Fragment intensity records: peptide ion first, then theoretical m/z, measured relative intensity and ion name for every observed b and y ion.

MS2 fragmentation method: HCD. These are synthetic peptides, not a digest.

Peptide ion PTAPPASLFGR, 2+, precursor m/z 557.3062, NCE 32
175.1190 : 174 <y1>
199.1077 : 152 <b2>
270.1448 : 101 <b3>
374.2110 : 208 <y7^2>
422.7374 : 999 <y8^2>
458.2560 : 31 <y9^2>
579.3250 : 57 <y5>
650.3621 : 82 <y6>
747.4148 : 394 <y7>
844.4676 : 661 <y8>
915.5047 : 259 <y9>
1016.5524 : 129 <y10>

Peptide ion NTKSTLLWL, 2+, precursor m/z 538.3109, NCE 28
132.1019 : 330 <y1>
216.0979 : 35 <b2>
318.1812 : 629 <y2>
344.1928 : 33 <b3>
431.2249 : 29 <b4>
431.2653 : 13 <y3>
472.7636 : 73 <b8^2>
532.2725 : 51 <b5>
544.3494 : 69 <y4>
645.3566 : 329 <b6>
758.4407 : 999 <b7>
860.5240 : 31 <y7>
944.5200 : 107 <b8>

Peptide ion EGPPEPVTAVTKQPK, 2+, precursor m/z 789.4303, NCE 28
147.1128 : 33 <y1>
187.0713 : 32 <b2>
244.1656 : 154 <y2>
284.1241 : 36 <b3>
372.2242 : 27 <y3>
381.1768 : 39 <b4>
500.3191 : 24 <y4>
510.2195 : 139 <b5>
534.8242 : 64 <y10^2>
601.3668 : 53 <y5>
647.8719 : 26 <y12^2>
696.3983 : 999 <y13^2>
700.4352 : 29 <y6>
724.9090 : 134 <y14^2>
872.5200 : 101 <y8>
977.4938 : 21 <b10>
1068.6411 : 571 <y10>
1197.6837 : 50 <y11>
1206.6365 : 22 <b12>
1294.7366 : 207 <y12>
1334.6951 : 70 <b13>

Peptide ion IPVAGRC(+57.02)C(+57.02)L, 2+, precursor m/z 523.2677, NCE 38
132.1019 : 20 <y1>
211.1441 : 87 <b2>
292.1326 : 18 <y2>
310.2125 : 14 <b3>
452.1632 : 37 <y3>
466.7257 : 92 <y8^2>
608.2643 : 9 <y4>
665.2858 : 184 <y5>
736.3229 : 999 <y6>
835.3913 : 598 <y7>
914.4335 : 9 <b8>
932.4441 : 274 <y8>

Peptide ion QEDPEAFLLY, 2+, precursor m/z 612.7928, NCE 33
182.0812 : 398 <y1>
295.1652 : 326 <y2>
373.1354 : 105 <b3>
599.2308 : 36 <b5>
670.2679 : 494 <b6>
817.3363 : 999 <b7>
930.4203 : 407 <b8>

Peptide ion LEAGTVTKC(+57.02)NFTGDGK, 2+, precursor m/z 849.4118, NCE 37
147.1128 : 297 <y1>
204.1343 : 911 <y2>
243.1339 : 999 <b2>
314.1711 : 68 <b3>
319.1612 : 246 <y3>
376.1827 : 477 <y4>
477.2303 : 437 <y5>
624.2988 : 284 <y6>
728.3484 : 100 <y14^2>
738.3417 : 261 <y7>
898.3723 : 622 <y8>
1026.4673 : 285 <y9>
1127.5150 : 660 <y10>
1226.5834 : 224 <y11>

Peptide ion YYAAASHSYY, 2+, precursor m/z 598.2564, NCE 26
182.0812 : 136 <y1>
327.1339 : 472 <b2>
345.1445 : 25 <y2>
382.6718 : 4 <b7^2>
398.1711 : 210 <b3>
399.6745 : 3 <y7^2>
426.1878 : 22 <b8^2>
432.1765 : 7 <y3>
435.1931 : 7 <y8^2>
469.2082 : 28 <b4>
507.7194 : 5 <b9^2>
516.7247 : 28 <y9^2>
540.2453 : 9 <b5>
569.2354 : 81 <y4>
627.2773 : 4 <b6>
656.2675 : 96 <y5>
727.3046 : 169 <y6>
764.3362 : 13 <b7>
798.3417 : 296 <y7>
851.3682 : 147 <b8>
869.3788 : 999 <y8>
1014.4316 : 71 <b9>
1032.4421 : 146 <y9>

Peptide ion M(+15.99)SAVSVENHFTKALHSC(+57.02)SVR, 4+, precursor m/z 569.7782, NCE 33
175.1190 : 263 <y1>
235.0747 : 336 <b2>
249.1185 : 107 <y6^3>
306.1118 : 215 <b3>
373.1741 : 292 <y6^2>
465.2347 : 68 <y8^2>
481.5822 : 78 <y12^3>
519.5966 : 170 <y13^3>
521.2501 : 105 <y4>
529.2822 : 124 <y9^2>
556.9436 : 73 <b15^3>
562.6107 : 177 <y14^3>
579.8060 : 154 <y10^2>
595.6335 : 189 <y15^3>
608.2820 : 414 <y5>
624.6442 : 999 <y16^3>
653.3403 : 274 <y11^2>
657.6670 : 471 <y17^3>
681.3461 : 185 <y18^3>
710.3568 : 103 <y19^3>
721.8697 : 154 <y12^2>
745.3410 : 259 <y6>
778.8912 : 128 <y13^2>
843.4125 : 293 <y14^2>
858.4250 : 129 <y7>
929.4622 : 119 <y8>
936.4627 : 323 <y16^2>

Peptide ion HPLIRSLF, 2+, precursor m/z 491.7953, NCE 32
166.0863 : 224 <y1>
235.1190 : 151 <b2>
279.1703 : 19 <y2>
309.1977 : 9 <b5^2>
352.7137 : 17 <b6^2>
409.2558 : 54 <b7^2>
423.2658 : 254 <y7^2>
522.3035 : 27 <y4>
635.3875 : 175 <y5>
748.4716 : 249 <y6>
845.5244 : 999 <y7>

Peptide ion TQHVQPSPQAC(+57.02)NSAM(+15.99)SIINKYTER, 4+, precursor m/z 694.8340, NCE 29
175.1190 : 331 <y1>
230.1135 : 109 <b2>
297.6534 : 105 <b5^2>
346.1797 : 181 <b6^2>
367.1725 : 460 <b3>
389.6957 : 481 <b7^2>
405.2092 : 110 <y3>
438.2221 : 156 <b8^2>
466.2408 : 399 <b4>
537.7700 : 155 <b10^2>
568.2678 : 261 <y14^3>
568.2725 : 261 <y4>
594.2994 : 999 <b5>
666.9839 : 792 <y17^3>
691.3522 : 175 <b6>
714.8612 : 283 <y12^2>
771.8827 : 458 <y13^2>
778.3842 : 671 <b7>
810.4105 : 469 <y6>
851.8980 : 467 <y14^2>
887.4166 : 810 <y15^2>
923.4945 : 314 <y7>
951.4459 : 426 <y16^2>
999.9722 : 678 <y17^2>

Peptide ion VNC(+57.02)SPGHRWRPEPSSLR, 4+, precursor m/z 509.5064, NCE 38
175.1190 : 246 <y1>
214.1186 : 58 <b2>
280.1635 : 16 <y5^2>
288.2030 : 15 <y2>
374.1493 : 15 <b3>
471.2618 : 24 <y8^2>
474.2567 : 44 <y11^3>
493.2639 : 31 <y12^3>
525.6148 : 309 <y13^3>
554.6255 : 233 <y14^3>
559.3198 : 217 <y5>
564.3015 : 68 <y9^2>
607.9691 : 613 <y15^3>
642.3520 : 20 <y10^2>
645.9833 : 999 <y16^3>
674.3280 : 14 <b11^2>
785.4152 : 181 <y7>
787.9186 : 34 <y13^2>